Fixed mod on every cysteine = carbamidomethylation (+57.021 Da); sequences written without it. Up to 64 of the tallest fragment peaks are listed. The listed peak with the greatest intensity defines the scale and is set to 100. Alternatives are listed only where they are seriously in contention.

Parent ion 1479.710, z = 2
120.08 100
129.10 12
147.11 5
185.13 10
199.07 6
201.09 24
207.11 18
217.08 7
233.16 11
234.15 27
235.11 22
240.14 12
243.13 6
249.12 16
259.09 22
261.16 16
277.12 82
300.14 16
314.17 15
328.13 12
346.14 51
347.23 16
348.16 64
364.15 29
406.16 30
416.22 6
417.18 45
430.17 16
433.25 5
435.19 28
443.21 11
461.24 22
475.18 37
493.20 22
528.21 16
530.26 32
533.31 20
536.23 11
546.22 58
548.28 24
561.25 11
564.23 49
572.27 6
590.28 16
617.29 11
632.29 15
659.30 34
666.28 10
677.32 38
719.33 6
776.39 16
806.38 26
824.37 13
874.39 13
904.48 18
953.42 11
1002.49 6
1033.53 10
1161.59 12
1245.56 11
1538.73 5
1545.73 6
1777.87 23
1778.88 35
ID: ESFEALFEEVPAAFTEQEKNEWLSK - almost certain
Chemical formula: C135H196N30O45; Theoretical neutral mass: 2957.3971 Da; Share of listed intensity explained: 80%; Cleavages seen: 17 of 24; Organism: Neurospora crassa
Identified fragments:
120.08	immonium F
129.10	y1-H2O
147.11	y1
185.13	int(AL)
199.07	b2-H2O
201.09	int(EA)
207.11	int(SF-CO)
217.08	b2
233.16	int(LF-CO)
234.15	y2
235.11	int(SF)
240.14	int(PAA)
249.12	int(FT)
259.09	int(EE)
261.16	int(LF)
277.12	int(FE)
314.17	int(EAL)
346.14	b3-H2O
347.23	y3
348.16	int(FEA)
364.15	b3
406.16	int(FEE)
430.17	int(NEW)
435.19	int(SFEA)
461.24	int(FEAL)
475.18	b4-H2O
493.20	b4
533.31	y4
536.23	a5
546.22	b5-H2O
564.23	b5
617.29	int(PAAFTE)
659.30	b6-H2O
677.32	b6
776.39	y6
806.38	b7-H2O
824.37	b7
904.48	y7
953.42	b8
1033.53	y8
1161.59	y9
1538.73	y12
1777.87	y15
1778.88	y15+i

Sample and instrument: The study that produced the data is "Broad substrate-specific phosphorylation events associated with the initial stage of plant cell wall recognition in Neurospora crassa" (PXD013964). The analysed material came from Neurospora crassa. Sample conditions: strain: FGSC 2489; genotype: wild type; medium: Vogel's salts, pre-grown on 2% sucrose; treatment: cellobiose; dose: 0.5%; time: 2 minute. The peptides result from digestion with trypsin. The mass spectrometer used for acquisition was Q Exactive.